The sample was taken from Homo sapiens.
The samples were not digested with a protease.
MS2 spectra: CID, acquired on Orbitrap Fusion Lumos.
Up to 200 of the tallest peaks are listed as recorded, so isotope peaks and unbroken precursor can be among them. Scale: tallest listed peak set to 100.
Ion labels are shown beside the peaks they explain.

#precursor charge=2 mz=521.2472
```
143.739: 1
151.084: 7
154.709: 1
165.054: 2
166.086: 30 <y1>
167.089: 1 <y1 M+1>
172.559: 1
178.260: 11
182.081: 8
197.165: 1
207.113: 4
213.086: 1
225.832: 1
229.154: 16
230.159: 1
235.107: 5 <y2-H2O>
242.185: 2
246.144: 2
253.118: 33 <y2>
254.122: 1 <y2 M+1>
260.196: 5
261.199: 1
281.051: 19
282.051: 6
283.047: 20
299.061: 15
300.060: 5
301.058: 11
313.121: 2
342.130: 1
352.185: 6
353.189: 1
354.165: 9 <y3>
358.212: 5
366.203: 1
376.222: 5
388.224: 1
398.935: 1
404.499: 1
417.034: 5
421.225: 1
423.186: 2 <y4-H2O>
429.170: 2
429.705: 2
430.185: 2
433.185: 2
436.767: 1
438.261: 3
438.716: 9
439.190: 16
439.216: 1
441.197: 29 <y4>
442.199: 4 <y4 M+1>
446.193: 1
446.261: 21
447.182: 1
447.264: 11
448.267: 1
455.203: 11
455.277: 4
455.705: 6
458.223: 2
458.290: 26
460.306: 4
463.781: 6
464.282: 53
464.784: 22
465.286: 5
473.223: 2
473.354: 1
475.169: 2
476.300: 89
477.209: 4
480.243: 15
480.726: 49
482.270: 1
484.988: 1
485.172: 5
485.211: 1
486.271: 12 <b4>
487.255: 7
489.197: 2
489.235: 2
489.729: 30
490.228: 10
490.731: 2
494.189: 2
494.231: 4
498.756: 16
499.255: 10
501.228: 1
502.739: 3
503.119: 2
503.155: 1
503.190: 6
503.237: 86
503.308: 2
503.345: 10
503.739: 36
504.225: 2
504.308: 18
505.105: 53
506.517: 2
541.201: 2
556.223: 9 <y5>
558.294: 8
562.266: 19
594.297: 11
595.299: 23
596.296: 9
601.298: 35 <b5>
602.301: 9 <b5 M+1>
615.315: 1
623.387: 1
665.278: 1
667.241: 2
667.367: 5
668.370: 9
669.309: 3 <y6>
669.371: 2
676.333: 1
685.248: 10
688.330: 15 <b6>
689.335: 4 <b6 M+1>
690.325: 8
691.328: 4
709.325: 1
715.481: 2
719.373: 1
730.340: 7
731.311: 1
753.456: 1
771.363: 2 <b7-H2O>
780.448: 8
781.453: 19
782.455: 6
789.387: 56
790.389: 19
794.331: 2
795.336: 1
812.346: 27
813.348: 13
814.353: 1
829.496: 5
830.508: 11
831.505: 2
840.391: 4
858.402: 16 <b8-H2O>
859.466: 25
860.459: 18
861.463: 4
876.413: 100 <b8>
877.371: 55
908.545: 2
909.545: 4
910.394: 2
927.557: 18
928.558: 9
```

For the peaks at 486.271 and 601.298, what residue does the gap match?
Gap of 115.027 observed, consistent with residue mass 115.027 for aspartate (D).

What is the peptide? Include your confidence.
  FPQLDSTSF, 99%
Likely also present: FPIEAGDM(+15.99)F, charge 2, m/z 521.73; its peaks: 313.121 = y2, 358.212 = b3, 485.172 = y4, 487.255 = b4, 558.294 = b5, 615.315 = b6, 685.248 = y6, 730.340 = b7, 877.371 = b8